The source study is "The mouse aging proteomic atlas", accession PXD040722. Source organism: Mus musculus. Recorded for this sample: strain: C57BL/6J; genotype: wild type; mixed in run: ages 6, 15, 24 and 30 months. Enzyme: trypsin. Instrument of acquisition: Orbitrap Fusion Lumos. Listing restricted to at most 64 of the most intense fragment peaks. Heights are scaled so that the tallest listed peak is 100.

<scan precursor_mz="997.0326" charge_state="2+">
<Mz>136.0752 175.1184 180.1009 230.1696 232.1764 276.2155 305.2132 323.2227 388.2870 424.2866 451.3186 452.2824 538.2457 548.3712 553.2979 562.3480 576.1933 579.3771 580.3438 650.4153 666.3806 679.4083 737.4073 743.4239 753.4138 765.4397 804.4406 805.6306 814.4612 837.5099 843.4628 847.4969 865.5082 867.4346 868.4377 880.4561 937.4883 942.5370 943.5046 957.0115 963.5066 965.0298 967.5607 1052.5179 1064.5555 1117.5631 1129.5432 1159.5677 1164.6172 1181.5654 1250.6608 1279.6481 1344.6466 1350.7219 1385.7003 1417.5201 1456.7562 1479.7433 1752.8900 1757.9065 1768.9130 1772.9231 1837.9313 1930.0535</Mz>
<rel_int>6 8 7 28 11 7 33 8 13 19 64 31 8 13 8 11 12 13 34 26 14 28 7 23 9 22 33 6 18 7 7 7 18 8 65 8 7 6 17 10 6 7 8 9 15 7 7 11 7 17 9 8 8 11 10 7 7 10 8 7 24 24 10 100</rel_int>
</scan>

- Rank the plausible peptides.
  1) [+304.2071]-FQVSVTM[+15.9949]DDAQK[+304.2071] [0.99]

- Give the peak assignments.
  tag ion 305.2132, a(1) 424.2866, y(1) 451.3186, b(1) 452.2824, y(2)-17 562.3480, y(2) 579.3771, b(2) 580.3438, y(3) 650.4153, b(3) 679.4083, y(4) 765.4397, a(5) 837.5099, b(5)-18 847.4969, b(5) 865.5082, y(6)-64 963.5066, p-64^2 965.0298, y(7)-64 1064.5555, b(8)-64 1164.6172, b(9)-64 1279.6481

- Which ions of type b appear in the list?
  b1, b2, b3 and b5.

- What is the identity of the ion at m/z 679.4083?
  The peak at m/z 679.4083 belongs to b(3), i.e. the first 3 residues (FQV), charge 1+.

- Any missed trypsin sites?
  No.

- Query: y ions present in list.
  y1, y2, y3 and y4.